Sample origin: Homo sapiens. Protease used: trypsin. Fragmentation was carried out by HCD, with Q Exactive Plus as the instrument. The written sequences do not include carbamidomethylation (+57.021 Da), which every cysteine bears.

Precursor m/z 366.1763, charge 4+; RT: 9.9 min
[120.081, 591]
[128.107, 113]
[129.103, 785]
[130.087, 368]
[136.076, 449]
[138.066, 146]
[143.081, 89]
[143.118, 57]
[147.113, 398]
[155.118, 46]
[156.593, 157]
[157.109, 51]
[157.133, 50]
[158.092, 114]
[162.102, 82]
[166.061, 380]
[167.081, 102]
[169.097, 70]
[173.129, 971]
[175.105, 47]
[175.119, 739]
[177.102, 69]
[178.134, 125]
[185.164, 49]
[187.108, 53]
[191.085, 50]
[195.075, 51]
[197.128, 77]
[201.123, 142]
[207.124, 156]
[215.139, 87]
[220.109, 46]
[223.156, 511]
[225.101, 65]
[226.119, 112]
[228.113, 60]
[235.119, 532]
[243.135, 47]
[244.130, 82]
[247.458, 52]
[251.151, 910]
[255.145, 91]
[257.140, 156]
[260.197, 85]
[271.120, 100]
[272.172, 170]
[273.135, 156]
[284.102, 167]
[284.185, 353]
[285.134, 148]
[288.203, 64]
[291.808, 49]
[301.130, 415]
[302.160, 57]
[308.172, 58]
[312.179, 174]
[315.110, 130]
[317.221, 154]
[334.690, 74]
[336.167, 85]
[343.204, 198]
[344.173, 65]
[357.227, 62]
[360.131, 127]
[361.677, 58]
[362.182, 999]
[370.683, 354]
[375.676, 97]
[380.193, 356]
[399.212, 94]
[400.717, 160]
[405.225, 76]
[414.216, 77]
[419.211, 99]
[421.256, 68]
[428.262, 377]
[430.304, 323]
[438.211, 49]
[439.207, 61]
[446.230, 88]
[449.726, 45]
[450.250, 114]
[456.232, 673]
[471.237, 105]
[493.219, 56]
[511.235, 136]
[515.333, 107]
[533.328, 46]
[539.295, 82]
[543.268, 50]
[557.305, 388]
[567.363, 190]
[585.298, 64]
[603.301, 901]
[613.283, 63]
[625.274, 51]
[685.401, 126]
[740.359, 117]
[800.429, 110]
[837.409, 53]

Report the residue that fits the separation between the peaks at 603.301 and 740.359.
The spacing comes out at 137.058. That corresponds to histidine (H), residue mass 137.059.

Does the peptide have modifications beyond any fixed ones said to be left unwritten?
Nope.

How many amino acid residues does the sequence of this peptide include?
Its length is 12 residues.

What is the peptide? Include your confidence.
HLEMNPHFGSHR
Conf.: very strong, 99%

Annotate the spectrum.
362.182	b3-H2O
251.151	b2
603.301	y5
175.119	y1
456.232	y4
120.081	Imm-F
223.156	a2
380.193	b3
370.683	y6^2
312.179	y2
156.593	y2^2
511.235	b4
740.359	y6
158.092	y1-NH3
419.211	y7^2
399.212	y3
439.207	y4-NH3
361.677	precursor-H2O^4
493.219	b4-H2O
837.409	y7
247.458	y6^3
625.274	b5
157.109	y1-H2O
220.109	y4-NH3^2

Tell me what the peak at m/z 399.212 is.
m/z 399.212 is labelled y3, which refers to the last 3 residues (SHR), charge 1+.

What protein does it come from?
ATP-dependent RNA helicase A (DHX9, Q08211), residues 669 to 680.

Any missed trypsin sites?
No site was missed.